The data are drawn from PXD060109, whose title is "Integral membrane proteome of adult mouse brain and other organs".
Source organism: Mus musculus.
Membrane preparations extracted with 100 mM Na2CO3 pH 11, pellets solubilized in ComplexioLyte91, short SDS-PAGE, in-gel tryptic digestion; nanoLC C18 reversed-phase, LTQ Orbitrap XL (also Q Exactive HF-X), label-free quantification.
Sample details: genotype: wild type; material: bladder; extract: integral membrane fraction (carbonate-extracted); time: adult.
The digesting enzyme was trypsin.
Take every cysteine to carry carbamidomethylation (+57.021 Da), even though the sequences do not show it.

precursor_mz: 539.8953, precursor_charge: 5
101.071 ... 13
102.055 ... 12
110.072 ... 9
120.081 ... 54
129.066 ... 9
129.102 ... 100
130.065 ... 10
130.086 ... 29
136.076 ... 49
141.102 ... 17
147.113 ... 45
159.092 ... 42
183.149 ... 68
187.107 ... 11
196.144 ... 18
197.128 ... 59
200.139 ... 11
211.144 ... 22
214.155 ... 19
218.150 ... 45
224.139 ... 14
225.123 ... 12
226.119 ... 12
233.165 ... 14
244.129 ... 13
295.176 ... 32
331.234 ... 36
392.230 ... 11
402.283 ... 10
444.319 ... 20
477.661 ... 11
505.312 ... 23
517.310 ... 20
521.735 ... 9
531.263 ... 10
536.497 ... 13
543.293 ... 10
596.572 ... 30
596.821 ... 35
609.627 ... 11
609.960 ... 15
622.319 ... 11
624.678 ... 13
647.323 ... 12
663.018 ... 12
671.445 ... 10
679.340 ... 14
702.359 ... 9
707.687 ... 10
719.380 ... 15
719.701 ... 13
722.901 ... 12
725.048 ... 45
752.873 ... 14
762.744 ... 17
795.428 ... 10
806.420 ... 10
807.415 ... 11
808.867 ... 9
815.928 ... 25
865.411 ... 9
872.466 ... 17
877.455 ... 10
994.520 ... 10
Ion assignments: 129.102 is y_1-H2O, 183.149 is int(PI-CO), 136.076 is imm(Y), 725.048 is y_18^3, 218.150 is y_2, 147.113 is y_1, 159.092 is imm(W), 331.234 is y_3, 295.176 is b_3-H2O, 130.086 is y_1-NH3, 815.928 is y_14^2, 505.312 is b_5-H2O, 211.144 is int(PI), 444.319 is y_4, 214.155 is a_2, 872.466 is y_15^2, 762.744 is y_19^3, 224.139 is b_2-H2O, 624.678 is y_16^3, 101.071 is a_1, 244.129 is int(DK), 102.055 is imm(E), 663.018 is y_17^3, 722.901 is y_12^2, 225.123 is b_2-NH3, 200.139 is y_2-H2O, 392.230 is b_4-H2O, 543.293 is int(IWDK), 671.445 is y_6, 806.420 is b_7-H2O, 110.072 is imm(H)
Best hit: QLAPIWDKLGETYKDHENIIIAK
Probability: 99%
Modified residues: none; Monoisotopic mass: 2694.4381 Da; Error: +0.7 ppm; Precursor neutral mass: 2694.440 Da; Residues whose order the peaks leave open: Q1-P4, G10-E11, T12-E17, N18-I19